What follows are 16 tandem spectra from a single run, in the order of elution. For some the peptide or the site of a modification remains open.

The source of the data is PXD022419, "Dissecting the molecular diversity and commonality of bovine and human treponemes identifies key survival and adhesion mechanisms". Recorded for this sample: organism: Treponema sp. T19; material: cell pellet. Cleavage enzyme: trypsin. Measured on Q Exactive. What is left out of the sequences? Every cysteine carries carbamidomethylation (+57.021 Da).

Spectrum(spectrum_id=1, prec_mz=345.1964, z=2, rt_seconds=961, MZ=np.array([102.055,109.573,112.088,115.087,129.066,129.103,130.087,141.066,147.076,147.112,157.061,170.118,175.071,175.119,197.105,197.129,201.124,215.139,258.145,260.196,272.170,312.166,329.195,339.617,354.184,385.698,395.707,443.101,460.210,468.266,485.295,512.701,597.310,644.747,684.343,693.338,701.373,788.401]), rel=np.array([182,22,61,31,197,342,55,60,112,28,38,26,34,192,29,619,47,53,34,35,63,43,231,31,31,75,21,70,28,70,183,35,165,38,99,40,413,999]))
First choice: unknown

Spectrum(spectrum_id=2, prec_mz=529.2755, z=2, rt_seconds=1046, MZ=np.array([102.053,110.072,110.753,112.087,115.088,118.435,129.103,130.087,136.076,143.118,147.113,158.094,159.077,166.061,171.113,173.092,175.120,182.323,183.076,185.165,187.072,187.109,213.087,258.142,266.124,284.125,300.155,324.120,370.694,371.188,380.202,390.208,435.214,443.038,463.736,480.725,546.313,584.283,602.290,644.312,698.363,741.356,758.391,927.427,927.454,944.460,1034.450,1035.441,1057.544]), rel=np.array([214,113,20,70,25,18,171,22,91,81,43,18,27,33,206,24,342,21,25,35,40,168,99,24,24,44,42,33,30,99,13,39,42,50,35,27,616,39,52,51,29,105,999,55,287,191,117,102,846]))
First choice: LGEPDASGRR (confidence 80%)
Ions assigned: 175.120 -> y1 | 546.313 -> y5 | 758.391 -> y7 | 944.460 -> y9 | 171.113 -> b2 | 300.155 -> b3 | 158.094 -> y1-NH3 | 644.312 -> y6-NH3 | 370.694 -> y7-H2O²⁺ | 371.188 -> y7-NH3²⁺ | 435.214 -> y8-H2O²⁺ | 927.427 -> y9-NH3 | 143.118 -> a2 | 1057.544 -> prec | 159.077 -> int(AS) | 187.072 -> int(GE) | 213.087 -> int(PD) | 284.125 -> int(GEP) | 584.283 -> int(PDASGR) | 112.087 -> immonium R-NH3

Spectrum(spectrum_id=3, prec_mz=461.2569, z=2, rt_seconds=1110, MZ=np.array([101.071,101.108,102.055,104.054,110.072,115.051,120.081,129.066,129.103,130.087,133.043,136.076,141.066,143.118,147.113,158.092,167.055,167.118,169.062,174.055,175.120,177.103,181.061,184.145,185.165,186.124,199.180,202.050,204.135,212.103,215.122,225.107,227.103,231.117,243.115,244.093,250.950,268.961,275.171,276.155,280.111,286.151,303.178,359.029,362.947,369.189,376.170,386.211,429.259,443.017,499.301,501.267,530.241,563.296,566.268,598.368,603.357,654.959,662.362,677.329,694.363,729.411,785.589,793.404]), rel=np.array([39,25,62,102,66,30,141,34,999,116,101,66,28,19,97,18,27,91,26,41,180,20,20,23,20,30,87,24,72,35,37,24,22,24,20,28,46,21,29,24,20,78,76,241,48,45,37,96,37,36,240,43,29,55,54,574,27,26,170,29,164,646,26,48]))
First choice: KMVIM[+15.9949]QR (confidence 90%)
Bonds covered: 5 of 6
Source protein: PpiC domain-containing protein (HMPREF9195_00652, A0AA87NS34)
Ions assigned: 175.120 -> y1 | 303.178 -> y2 | 563.296 -> y4 | 662.362 -> y5 | 793.404 -> y6 | 158.092 -> y1-NH3 | 286.151 -> y2-NH3 | 386.211 -> y3-CH4SO | 499.301 -> y4-CH4SO | 598.368 -> y5-CH4SO | 729.411 -> y6-CH4SO | 243.115 -> b2-NH3 | 101.108 -> a1 | 101.071 -> immonium Q | 104.054 -> immonium M

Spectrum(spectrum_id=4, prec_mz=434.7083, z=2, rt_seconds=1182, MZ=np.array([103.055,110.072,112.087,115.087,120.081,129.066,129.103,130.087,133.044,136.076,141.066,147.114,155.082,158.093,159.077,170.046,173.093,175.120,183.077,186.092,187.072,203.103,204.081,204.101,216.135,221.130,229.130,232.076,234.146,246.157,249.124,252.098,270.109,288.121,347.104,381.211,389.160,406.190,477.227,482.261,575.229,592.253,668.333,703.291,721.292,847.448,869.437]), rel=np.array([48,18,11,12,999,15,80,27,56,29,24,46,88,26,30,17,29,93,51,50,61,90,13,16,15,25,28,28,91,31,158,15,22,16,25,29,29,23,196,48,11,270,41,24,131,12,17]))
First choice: EAGETFSK (confidence 90%)
Bonds covered: 5 of 7
Source protein: Tetratricopeptide repeat protein (HMPREF9195_00764, A0AA87TFE4)
Ions assigned: 147.114 -> y1 | 234.146 -> y2 | 381.211 -> y3 | 482.261 -> y4 | 668.333 -> y6 | 129.103 -> y1-H2O | 130.087 -> y1-NH3 | 216.135 -> y2-H2O | 183.077 -> b2-H2O | 173.093 -> a2 | 129.066 -> int(AG) | 159.077 -> int(GE-CO) | 187.072 -> int(GE) | 221.130 -> int(TF-CO) | 249.124 -> int(TF) | 270.109 -> int(GET-H2O) | 288.121 -> int(GET) | 120.081 -> immonium F
Another precursor seems to contribute: FEDACAR (2+, m/z 434.69): 175.120 -> y1 | 246.157 -> y2 | 406.190 -> y3 | 477.227 -> y4 | 592.253 -> y5 | 721.292 -> y6

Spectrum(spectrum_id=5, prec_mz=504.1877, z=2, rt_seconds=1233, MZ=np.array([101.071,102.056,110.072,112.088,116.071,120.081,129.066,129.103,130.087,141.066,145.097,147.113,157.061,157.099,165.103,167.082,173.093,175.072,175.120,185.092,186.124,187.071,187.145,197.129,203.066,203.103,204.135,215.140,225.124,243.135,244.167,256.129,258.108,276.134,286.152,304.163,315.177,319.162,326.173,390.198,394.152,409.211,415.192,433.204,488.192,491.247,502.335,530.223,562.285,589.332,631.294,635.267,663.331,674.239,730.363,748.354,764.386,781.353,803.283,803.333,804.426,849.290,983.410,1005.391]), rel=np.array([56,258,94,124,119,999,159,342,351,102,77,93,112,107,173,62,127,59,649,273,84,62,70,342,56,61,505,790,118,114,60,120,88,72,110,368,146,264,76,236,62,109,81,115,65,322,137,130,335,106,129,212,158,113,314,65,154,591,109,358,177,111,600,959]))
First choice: no peptide assigned
Seems to contain ions of: ELTTATADGK (2+, m/z 503.76): 147.113 -> y1 | 204.135 -> y2 | 243.135 -> b2 | 319.162 -> y3 | 390.198 -> y4 | 491.247 -> y5 | 562.285 -> y6 | 663.331 -> y7

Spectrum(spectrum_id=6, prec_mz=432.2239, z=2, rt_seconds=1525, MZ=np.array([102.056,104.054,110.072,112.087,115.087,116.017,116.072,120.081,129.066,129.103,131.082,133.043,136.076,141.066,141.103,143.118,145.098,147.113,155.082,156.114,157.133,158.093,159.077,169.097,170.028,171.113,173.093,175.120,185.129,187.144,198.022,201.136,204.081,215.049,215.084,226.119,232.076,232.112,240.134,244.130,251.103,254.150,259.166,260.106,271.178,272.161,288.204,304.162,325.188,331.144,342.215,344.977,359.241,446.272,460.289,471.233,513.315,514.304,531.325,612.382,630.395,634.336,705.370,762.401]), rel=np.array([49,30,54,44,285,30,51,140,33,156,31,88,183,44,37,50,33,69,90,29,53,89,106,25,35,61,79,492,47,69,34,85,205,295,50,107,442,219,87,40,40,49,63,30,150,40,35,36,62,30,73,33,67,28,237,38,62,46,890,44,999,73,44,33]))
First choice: TGAGSALMR (confidence 50%)
Ions assigned: 175.120 -> y1 | 634.336 -> y6 | 705.370 -> y7 | 762.401 -> y8 | 159.077 -> b2 | 158.093 -> y1-NH3 | 141.066 -> b2-H2O | 131.082 -> a2 | 104.054 -> immonium M | 112.087 -> immonium R-NH3
Another precursor seems to contribute: ACVATAIR (2+, m/z 431.24): 232.076 -> b2 | 288.204 -> y2 | 331.144 -> b3 | 359.241 -> y3 | 460.289 -> y4 | 531.325 -> y5 | 630.395 -> y6

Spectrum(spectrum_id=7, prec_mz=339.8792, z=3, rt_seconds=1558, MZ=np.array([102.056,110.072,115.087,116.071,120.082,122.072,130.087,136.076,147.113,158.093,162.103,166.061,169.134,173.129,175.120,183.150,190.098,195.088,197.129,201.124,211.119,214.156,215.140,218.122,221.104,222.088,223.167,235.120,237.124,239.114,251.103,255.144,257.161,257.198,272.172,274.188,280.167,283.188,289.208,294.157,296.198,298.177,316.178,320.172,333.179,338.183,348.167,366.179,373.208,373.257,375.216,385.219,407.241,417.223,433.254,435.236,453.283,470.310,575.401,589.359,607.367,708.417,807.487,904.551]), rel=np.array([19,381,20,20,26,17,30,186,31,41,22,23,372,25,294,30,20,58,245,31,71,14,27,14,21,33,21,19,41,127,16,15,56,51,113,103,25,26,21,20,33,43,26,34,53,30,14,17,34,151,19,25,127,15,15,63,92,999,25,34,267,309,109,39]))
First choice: not identified

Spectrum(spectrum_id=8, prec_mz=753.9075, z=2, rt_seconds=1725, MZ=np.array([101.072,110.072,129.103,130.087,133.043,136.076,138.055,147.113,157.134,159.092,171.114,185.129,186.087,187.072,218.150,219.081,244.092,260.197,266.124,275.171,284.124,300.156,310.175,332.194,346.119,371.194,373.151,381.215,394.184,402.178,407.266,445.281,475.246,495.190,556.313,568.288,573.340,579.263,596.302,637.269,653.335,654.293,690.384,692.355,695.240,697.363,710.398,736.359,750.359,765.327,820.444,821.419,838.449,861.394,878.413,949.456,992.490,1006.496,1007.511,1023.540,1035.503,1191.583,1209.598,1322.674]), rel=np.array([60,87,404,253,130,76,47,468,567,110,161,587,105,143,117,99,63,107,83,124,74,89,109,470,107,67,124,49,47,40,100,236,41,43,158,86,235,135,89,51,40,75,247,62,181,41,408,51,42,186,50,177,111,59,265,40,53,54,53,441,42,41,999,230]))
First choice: unidentified

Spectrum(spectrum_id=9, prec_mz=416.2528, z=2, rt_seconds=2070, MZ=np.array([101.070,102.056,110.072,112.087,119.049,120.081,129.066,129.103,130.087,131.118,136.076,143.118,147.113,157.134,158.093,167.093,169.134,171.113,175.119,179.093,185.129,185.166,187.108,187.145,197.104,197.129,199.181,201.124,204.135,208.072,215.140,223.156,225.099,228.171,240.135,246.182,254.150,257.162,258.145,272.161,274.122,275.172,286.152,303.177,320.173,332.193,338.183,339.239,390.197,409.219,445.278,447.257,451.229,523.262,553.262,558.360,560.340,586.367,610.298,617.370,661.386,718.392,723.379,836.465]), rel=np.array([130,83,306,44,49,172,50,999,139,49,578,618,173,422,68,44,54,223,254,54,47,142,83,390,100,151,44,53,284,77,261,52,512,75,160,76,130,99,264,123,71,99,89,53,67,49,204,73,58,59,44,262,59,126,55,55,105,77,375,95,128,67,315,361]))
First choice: no peptide assigned

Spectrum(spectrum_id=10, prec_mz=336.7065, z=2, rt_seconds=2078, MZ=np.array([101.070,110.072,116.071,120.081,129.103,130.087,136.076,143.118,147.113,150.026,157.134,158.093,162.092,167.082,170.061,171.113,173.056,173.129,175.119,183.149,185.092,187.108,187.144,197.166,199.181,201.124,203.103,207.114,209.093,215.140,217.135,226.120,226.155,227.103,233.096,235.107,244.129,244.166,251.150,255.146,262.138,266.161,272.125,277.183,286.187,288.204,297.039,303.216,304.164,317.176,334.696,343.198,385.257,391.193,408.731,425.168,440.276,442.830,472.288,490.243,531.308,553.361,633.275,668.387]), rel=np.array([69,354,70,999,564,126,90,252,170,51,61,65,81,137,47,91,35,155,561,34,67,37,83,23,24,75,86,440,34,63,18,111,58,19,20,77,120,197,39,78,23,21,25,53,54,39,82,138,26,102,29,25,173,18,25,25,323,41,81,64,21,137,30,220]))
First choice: unidentified

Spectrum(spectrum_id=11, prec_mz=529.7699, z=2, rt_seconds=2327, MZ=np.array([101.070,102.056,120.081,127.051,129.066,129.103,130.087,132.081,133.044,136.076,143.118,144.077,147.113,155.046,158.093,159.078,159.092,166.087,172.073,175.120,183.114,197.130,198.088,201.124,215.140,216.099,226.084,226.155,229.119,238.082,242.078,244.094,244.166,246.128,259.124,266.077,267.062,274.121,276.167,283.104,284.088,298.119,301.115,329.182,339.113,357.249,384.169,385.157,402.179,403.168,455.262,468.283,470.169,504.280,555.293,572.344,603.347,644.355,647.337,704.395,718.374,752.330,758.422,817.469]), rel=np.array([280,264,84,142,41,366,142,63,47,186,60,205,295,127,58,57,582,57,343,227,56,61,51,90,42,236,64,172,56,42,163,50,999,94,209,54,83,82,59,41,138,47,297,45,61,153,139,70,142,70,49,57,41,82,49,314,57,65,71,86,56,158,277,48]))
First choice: TGGWLYFSK (confidence 45%)
Ions assigned: 147.113 -> y1 | 329.182 -> y5²⁺ | 159.078 -> b2 | 216.099 -> b3 | 402.179 -> b4 | 129.103 -> y1-H2O | 130.087 -> y1-NH3 | 198.088 -> b3-H2O | 384.169 -> b4-H2O | 120.081 -> immonium F | 136.076 -> immonium Y | 159.092 -> immonium W

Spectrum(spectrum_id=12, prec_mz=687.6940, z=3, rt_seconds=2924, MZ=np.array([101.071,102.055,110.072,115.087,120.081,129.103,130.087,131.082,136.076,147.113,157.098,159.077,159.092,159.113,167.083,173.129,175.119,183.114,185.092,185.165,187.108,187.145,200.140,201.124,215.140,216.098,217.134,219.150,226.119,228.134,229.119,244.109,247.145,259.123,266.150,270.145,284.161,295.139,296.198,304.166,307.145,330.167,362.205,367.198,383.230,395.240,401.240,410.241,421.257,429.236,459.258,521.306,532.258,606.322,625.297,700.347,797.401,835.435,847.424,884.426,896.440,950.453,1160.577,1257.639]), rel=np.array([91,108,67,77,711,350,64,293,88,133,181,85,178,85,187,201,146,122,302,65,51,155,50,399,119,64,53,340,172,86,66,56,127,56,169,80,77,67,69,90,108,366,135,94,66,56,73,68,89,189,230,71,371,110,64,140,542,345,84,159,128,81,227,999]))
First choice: no reliable match

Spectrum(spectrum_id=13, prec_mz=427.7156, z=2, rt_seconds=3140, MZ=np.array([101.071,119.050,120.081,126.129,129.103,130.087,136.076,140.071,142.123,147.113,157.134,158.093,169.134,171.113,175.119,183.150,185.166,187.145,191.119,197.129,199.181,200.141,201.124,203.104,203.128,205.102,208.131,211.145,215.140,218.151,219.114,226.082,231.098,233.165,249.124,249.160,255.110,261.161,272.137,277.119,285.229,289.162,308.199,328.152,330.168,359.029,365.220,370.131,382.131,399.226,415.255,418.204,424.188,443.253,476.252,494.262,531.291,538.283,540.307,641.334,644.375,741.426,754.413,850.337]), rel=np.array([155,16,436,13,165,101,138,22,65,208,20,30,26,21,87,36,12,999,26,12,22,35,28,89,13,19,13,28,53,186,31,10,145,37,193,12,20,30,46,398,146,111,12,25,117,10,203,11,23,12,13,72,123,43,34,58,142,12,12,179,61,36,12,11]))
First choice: no confident match

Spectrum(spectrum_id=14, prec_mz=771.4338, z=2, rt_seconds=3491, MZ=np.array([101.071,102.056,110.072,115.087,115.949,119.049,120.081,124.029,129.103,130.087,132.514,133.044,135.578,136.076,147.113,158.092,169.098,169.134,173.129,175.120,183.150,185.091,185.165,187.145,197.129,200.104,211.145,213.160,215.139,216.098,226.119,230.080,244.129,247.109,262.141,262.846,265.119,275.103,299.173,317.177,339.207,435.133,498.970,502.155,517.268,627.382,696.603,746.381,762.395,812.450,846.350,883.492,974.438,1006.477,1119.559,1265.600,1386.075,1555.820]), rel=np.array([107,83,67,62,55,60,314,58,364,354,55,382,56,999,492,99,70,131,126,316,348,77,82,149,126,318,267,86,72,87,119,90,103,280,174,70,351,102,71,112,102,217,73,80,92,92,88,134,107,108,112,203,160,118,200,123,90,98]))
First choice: unknown

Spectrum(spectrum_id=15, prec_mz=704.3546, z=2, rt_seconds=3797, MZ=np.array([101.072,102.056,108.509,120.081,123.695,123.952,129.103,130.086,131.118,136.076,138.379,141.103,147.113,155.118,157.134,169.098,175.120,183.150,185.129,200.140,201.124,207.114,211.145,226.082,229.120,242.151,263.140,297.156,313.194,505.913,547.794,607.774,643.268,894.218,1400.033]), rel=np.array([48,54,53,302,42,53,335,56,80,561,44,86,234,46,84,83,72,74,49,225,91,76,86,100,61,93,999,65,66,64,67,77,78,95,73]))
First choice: unassigned

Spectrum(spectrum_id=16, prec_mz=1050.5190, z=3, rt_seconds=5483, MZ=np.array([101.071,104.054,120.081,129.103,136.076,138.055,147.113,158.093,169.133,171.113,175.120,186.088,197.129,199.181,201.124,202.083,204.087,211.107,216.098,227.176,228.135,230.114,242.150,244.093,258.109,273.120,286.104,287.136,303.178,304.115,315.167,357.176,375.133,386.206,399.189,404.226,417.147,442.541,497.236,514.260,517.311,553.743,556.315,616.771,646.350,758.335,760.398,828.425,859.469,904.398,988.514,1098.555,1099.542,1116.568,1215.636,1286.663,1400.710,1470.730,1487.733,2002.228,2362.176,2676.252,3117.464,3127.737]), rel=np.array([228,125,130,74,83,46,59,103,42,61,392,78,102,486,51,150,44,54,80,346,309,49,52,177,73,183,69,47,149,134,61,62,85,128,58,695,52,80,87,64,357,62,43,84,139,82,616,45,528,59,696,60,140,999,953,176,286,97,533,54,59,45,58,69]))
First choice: unidentified